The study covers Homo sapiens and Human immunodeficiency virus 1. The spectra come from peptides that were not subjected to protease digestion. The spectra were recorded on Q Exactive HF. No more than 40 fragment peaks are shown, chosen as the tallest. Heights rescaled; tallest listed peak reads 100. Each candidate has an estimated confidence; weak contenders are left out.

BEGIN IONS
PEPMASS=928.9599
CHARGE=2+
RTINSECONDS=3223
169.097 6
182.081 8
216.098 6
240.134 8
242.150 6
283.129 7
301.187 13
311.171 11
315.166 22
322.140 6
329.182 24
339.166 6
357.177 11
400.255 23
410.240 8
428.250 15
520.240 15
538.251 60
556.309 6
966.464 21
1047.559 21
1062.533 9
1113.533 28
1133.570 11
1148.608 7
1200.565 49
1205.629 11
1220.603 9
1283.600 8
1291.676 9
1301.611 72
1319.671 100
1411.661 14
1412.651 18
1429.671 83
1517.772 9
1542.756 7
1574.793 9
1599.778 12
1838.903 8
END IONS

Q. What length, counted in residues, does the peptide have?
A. Peptide length = 18 residues.

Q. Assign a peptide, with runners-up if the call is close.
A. VSAGIQTSFRTGNPTGTY (confidence 99%)

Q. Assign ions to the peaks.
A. b_2-H2O (169.097); y_1 (182.081); internal-SAG (216.098); b_3-H2O (240.134); internal-IQ (242.150); y_2 (283.129); b_4 (315.166); y_3-H2O (322.140); internal-SAGI (329.182); internal-PTGT (357.177); a_5 (400.255); b_5-H2O (410.240); b_5 (428.250); y_5-H2O (520.240); y_5 (538.251); b_6 (556.309); y_9 (966.464); b_10 (1047.559); y_10 (1113.533); b_11 (1148.608); y_11 (1200.565); b_12 (1205.629); y_12-H2O (1283.600); a_13 (1291.676); y_12 (1301.611); b_13 (1319.671); y_13-H2O (1411.661); y_13-NH3 (1412.651); y_13 (1429.671); b_15 (1517.772); y_14 (1542.756); b_16 (1574.793); y_15 (1599.778)

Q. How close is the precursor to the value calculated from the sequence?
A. Since the calculated m/z is 928.9605, the error works out to -0.6 ppm.

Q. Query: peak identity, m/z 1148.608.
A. Identity of m/z 1148.608: b_11 - the first 11 residues (VSAGIQTSFRT), charge 1+.

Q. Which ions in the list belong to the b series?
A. b4, b5, b6, b10, b11, b12, b13, b15 and b16.

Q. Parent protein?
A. Probable ATP-dependent RNA helicase DDX5 (DDX5, P17844, Homo sapiens), residues 550 to 567.